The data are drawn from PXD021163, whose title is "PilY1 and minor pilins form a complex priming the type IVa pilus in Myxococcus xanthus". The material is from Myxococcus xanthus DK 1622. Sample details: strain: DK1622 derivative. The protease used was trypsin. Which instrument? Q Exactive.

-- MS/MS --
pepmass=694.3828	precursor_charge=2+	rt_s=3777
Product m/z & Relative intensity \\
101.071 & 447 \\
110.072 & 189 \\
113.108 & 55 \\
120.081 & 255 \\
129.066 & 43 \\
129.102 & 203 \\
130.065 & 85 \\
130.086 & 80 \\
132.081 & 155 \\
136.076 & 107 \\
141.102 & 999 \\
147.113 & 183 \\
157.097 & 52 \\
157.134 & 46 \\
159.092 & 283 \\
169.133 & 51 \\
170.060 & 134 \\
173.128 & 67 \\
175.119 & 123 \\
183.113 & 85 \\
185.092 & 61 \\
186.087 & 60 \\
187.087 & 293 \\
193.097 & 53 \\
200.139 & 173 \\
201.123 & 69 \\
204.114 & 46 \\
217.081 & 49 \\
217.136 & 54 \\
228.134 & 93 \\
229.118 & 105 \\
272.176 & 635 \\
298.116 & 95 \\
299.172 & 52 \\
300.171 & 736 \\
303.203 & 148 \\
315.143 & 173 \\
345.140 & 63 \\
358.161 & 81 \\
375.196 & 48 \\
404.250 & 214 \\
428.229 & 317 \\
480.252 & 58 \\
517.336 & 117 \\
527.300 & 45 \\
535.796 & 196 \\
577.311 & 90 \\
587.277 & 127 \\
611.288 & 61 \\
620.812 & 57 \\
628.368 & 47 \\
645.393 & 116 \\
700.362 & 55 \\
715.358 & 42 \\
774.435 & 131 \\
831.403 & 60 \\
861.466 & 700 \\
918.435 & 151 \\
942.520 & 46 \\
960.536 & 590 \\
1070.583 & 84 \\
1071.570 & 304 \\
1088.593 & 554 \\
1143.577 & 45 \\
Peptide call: LWQVSEQLTGVK (99%)
PTMs: none
Elemental formula: C63H102N16O19
Calculated mass: 1386.7507 Da
Error: +0.2 ppm
Explained intensity: 62%
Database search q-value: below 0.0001
Protein: Oxidoreductase, short chain dehydrogenase/reductase family (MXAN_0865, Q1DDZ7)
Neutral mass: 1386.751 Da
Peak assignments: 300.171 b2; 861.466 y8; 272.176 a2; 960.536 y9; 1088.593 y10; 101.071 imm. Q; 428.229 b3; 1071.570 y10-NH3; 159.092 imm. W; 404.250 y4; 129.102 y1-H2O; 535.796 y10-H2O^2; 147.113 y1; 200.139 internal QV-CO; 315.143 internal WQ; 303.203 y3; 774.435 y7; 517.336 y5; 645.393 y6; 228.134 internal QV; 1070.583 y10-H2O; 130.086 y1-NH3; 345.140 internal SEQ; 157.097 internal GV; 217.081 internal SE; 628.368 y6-NH3; 942.520 y9-H2O; 527.300 b4